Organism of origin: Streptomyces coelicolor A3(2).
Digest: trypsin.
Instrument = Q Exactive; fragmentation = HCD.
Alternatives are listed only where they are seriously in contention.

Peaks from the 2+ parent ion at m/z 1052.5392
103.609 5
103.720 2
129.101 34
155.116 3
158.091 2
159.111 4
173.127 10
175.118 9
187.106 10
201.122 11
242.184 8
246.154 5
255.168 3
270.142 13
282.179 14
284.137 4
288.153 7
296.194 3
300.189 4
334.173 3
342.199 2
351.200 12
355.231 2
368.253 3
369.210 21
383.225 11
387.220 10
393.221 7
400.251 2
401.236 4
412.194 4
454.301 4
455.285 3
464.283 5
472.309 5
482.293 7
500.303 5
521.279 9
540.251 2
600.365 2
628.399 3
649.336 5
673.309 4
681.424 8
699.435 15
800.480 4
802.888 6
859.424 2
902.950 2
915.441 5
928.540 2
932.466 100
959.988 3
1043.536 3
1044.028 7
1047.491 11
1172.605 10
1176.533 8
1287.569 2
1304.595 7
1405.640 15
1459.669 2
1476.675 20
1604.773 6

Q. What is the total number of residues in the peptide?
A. Length: 18 residues.

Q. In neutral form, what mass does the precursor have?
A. Taking the proton mass 1.00728 off the m/z and then multiplying by 2 gives 2103.064 Da.

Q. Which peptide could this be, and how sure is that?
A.
1. VSLSLKATQEDPWQQFAR (near certain)

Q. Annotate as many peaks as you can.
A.
- y1-NH3, 158.09
- a2, 159.11
- int(SL-CO), 173.13
- y1, 175.12
- b2, 187.11
- int(SL), 201.12
- int(LK), 242.18
- y2, 246.15
- int(SLS-H2O), 270.14
- b3-H2O, 282.18
- int(PW), 284.14
- int(SLS), 288.15
- b3, 300.19
- b4-H2O, 369.21
- b4, 387.22
- y3, 393.22
- int(SLKA), 400.25
- int(SLSL), 401.24
- int(PWQ), 412.19
- a5, 472.31
- b5-H2O, 482.29
- b5, 500.30
- y4, 521.28
- int(PWQQ), 540.25
- b6, 628.40
- y5, 649.34
- b7-H2O, 681.42
- b7, 699.44
- b8, 800.48
- y13++, 802.89
- y14++, 859.42
- y15++, 902.95
- y7-NH3, 915.44
- b9, 928.54
- y7, 932.47
- precursor-H2O++, 1043.54
- precursor-NH3++, 1044.03
- y8, 1047.49
- b11, 1172.61
- y9, 1176.53
- y10-NH3, 1287.57
- y10, 1304.60
- y11, 1405.64
- y12, 1476.68
- y13, 1604.77